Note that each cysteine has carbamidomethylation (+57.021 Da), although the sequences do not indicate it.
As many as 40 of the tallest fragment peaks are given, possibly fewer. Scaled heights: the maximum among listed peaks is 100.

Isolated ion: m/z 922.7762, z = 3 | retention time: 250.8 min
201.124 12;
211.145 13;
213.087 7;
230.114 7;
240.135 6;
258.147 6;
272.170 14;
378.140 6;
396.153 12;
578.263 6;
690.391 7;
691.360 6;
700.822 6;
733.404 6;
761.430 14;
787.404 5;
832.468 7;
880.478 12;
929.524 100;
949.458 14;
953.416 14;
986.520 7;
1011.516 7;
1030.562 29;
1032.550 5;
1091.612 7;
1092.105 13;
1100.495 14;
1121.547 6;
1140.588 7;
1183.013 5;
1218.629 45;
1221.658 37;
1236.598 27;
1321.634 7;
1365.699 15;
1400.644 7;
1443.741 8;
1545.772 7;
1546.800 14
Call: EEHLSIEDFTQAFGMTPAAFSALPR at M+1
P(correct): 0.85
Other contenders: n/a
Molecular formula: C124H185N31O39S; Monoisotopic mass: 2764.3167 Da; Share of listed intensity explained: 64%; Cleavages seen: 11 of 24; From protein: Villin-1 (VIL1, P09327); Protein's organism: Homo sapiens
Peak assignments:
y2: 272.170
y6: 690.391
y7: 761.430
y8: 832.468
y9: 929.524
y10: 1030.562
y12: 1218.629
y13: 1365.699
b3: 396.153
b8: 953.416
b9: 1100.495
b12: 1400.644
b12(2+): 700.822
y15-H2O: 1546.800
b3-H2O: 378.140
b5-H2O: 578.263
internal LS: 201.124
internal LP: 211.145
internal TQ: 230.114
internal PAA: 240.135

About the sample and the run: Sample: Homo sapiens. Sample conditions: material: colon mucosa biopsy; clinical group: rheumatoid arthritis, gastrointestinal healthy; method: label-free LC-MS/MS, Q Exactive Plus, positive DDA. The protease here was trypsin. MS2 fragmentation method: HCD.